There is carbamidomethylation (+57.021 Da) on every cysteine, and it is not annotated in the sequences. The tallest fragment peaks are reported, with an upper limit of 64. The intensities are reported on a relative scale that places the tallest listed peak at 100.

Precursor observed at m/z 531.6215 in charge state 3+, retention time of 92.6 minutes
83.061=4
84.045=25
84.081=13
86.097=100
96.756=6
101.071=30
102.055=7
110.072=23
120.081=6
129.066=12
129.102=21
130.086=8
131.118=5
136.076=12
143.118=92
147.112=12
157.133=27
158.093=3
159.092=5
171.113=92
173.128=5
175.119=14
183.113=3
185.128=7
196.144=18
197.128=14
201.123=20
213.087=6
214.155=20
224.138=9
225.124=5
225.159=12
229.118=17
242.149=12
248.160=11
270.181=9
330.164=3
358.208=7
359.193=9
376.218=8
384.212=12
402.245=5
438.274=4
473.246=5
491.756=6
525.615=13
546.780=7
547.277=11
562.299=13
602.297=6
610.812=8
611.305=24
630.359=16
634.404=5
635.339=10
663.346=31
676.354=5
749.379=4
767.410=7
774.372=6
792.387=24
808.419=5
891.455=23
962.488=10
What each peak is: y1+ +R 175.119; y3+ +LN 402.245; y5+ +VE 630.359; y6+ +H 767.410; y6++ 384.212; y9++ +SGA 491.756; y12++ +IQQ 676.354; b2+ +QI 242.149; y1-NH3+ 158.093; y10-H2O++ 546.780; y10-NH3++ 547.277; y11-H2O++ 610.812; y11-NH3++ 611.305; b2-H2O+ 224.138; b2-NH3+ 225.124; b9-H2O++ 473.246; a1+ 101.071; a2+ 214.155; precursor-H2O+++ 525.615; imm. E-H2O 84.045; imm. L/I 86.097; imm. E 102.055; imm. H 110.072
Matches:
#1 QIIQQSGAHVELNR [90%]
Elemental formula: C67H113N23O22
Theoretical neutral mass: 1591.8431 Da
Share of listed intensity explained: 38%
Bonds covered: 6 of 13

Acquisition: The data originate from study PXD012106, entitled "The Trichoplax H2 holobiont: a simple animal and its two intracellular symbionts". In terms of species, the sample is from Trichoplax sp. H2. Sample conditions: material: whole animals. Digest: trypsin. Fragment spectra were generated by HCD and measured on Q Exactive.